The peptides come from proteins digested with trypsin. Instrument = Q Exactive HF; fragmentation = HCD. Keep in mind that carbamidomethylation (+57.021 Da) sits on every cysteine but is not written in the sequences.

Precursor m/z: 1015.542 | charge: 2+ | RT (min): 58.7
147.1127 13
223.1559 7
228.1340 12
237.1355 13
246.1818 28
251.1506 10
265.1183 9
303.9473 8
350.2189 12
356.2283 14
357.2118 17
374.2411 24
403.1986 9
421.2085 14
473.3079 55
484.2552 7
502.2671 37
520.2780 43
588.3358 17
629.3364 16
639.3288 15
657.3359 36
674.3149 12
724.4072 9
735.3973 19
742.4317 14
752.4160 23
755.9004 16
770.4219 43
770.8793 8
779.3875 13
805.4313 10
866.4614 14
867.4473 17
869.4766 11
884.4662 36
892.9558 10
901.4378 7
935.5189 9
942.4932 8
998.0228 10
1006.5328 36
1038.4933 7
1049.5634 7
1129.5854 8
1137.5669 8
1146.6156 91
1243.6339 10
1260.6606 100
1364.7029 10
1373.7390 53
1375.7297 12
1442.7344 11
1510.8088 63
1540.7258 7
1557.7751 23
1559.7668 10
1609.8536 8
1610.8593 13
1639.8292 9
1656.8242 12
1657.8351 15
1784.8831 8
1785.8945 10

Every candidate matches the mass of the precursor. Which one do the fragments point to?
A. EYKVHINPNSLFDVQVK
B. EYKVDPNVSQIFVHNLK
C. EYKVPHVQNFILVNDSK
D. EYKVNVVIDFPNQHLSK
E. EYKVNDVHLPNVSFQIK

Choice A, EYKVHINPNSLFDVQVK. Count of matched b and y ions: 28 for A, 11 for B, 11 for C, 9 for D and 9 for E.

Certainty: almost certain
Assignments:
- 1260.66: y11
- 1146.62: y10
- 1510.81: y13
- 473.31: y4
- 1373.74: y12
- 520.28: b4
- 770.42: b6
- 502.27: b4-H2O
- 657.34: b5
- 1006.53: prec-H2O++
- 884.47: b7
- 246.18: y2
- 374.24: y3
- 752.42: b6-H2O
- 1557.78: b13
- 735.40: y6
- 588.34: y5
- 357.21: y3-NH3
- 867.45: b7-NH3
- 755.90: y13++
- 629.34: a5
- 639.33: b5-H2O
- 1657.84: b14 iso1
- 421.21: b3
- 866.46: b7-H2O
- 356.23: y3-H2O
- 1610.86: y14 iso1
- 147.11: y1
- 237.14: internal-VH
- 779.39: b13++
- 1656.82: b14
- 228.13: internal-IN
- 350.22: internal-VHI
- 674.31: internal-PNSLFD
- 869.48: y15++
- 1442.73: b12
- 1785.89: b15 iso1
- 1243.63: y11-NH3
- 892.96: b15++
- 805.43: y14++
- 251.15: internal-HI
- 265.12: a2
- 403.20: b3-H2O
- 1639.83: b14-NH3
- 935.52: y8
- 1609.85: y14
- 1129.59: y10-NH3
- 942.49: b16++
- 1784.88: b15
- 770.88: b13-NH3++
- 223.16: internal-HI-CO
- 1540.73: b13-NH3
- 1049.56: y9